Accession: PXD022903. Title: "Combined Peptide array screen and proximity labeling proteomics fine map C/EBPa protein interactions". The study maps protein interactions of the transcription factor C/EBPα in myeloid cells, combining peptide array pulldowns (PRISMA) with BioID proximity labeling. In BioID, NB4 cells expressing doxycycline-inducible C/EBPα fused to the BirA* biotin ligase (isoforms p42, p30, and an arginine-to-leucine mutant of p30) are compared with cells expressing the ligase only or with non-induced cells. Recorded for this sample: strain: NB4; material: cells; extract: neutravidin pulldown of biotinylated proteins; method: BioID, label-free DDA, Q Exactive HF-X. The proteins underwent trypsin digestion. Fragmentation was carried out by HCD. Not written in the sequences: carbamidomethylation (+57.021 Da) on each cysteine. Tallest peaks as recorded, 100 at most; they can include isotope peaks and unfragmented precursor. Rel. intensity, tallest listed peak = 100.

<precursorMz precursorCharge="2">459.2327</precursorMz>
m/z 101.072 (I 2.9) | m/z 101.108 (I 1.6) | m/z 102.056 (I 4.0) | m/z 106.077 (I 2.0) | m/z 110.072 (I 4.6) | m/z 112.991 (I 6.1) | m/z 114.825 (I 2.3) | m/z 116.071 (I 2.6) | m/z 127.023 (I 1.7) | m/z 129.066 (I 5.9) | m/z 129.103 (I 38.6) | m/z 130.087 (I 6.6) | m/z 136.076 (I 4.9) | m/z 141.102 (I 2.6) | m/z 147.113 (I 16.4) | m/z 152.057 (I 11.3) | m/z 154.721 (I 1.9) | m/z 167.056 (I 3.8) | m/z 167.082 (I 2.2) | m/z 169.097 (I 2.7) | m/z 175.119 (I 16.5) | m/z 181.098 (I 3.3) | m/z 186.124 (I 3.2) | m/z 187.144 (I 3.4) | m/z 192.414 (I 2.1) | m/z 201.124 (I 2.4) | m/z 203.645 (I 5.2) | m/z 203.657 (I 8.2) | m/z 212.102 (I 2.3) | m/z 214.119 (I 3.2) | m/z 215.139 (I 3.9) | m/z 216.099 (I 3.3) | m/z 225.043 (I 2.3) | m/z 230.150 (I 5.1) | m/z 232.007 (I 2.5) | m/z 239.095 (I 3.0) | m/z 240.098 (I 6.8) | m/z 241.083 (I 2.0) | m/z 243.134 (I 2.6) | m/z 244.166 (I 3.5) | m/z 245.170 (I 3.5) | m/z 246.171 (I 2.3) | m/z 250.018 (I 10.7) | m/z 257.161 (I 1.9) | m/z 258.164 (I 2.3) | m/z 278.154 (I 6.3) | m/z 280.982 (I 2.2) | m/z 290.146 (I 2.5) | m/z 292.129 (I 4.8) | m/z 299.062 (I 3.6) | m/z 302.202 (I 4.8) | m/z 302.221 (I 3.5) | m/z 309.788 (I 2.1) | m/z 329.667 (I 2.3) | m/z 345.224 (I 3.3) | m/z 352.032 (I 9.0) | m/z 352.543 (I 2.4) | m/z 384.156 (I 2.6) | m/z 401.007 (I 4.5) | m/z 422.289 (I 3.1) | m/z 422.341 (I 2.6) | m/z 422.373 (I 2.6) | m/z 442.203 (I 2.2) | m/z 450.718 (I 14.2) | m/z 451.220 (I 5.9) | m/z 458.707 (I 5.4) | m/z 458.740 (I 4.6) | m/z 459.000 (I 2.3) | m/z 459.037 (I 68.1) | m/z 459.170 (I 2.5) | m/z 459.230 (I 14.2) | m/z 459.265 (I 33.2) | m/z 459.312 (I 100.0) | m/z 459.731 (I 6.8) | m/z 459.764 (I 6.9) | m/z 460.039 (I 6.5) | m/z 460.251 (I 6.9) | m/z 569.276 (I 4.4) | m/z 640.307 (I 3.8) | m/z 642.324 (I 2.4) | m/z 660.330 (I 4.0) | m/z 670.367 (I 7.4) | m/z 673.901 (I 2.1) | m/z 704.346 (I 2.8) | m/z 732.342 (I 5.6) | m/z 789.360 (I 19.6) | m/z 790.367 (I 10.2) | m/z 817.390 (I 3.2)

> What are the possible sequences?
KGYYQMK, confident, 98%

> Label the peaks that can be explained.
101.072 → imm(Q)
101.108 → a1+
129.103 → y1-H2O+
130.087 → y1-NH3+
136.076 → imm(Y)
147.113 → y1+
169.097 → b2-NH3+
186.124 → b2+
278.154 → y2+
384.156 → internal-GYY
450.718 → precursor-NH3++
451.220 → precursor-NH3++ isotope
459.230 → precursor++
459.731 → precursor++ isotope
569.276 → y4+
640.307 → b5+
732.342 → y5+
789.360 → y6+
790.367 → y6+ isotope

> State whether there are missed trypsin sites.
1; cleavage was missed after K1.

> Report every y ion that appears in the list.
y1, y2, y4, y5 and y6.

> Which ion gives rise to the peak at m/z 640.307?
The peak at m/z 640.307 belongs to b5+, i.e. the first 5 residues (KGYYQ), charge 1+.